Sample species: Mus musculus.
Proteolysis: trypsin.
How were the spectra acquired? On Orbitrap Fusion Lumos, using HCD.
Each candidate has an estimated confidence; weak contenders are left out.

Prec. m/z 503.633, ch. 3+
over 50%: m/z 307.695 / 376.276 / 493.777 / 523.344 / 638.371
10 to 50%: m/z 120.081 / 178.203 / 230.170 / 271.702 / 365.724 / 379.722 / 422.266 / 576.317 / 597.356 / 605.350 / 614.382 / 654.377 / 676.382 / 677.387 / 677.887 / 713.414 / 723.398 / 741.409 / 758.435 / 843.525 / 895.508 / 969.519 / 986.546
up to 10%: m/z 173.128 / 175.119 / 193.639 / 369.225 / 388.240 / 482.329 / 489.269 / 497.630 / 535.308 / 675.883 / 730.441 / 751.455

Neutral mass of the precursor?
1507.877 Da, the result of (m/z minus 1.00728) times 3.

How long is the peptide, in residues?
9 residues in total.

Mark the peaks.
376.276 y1
523.344 y2
638.371 y3
751.455 y4
895.508 y6
193.639 b1++
614.382 b3
307.695 b3++
758.435 b5
379.722 b5++
986.546 b7
493.777 b7++
482.329 b2-NH3
597.356 b3-NH3
654.377 b4-NH3
741.409 b5-NH3
969.519 b7-NH3
730.441 a5
497.630 parent-H2O+++
120.081 imm F
230.170 cleaved tag

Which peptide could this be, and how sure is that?
(tmt)-RIDGSLDFK(tmt), secure, 99%

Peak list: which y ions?
y1, y2, y3, y4 and y6.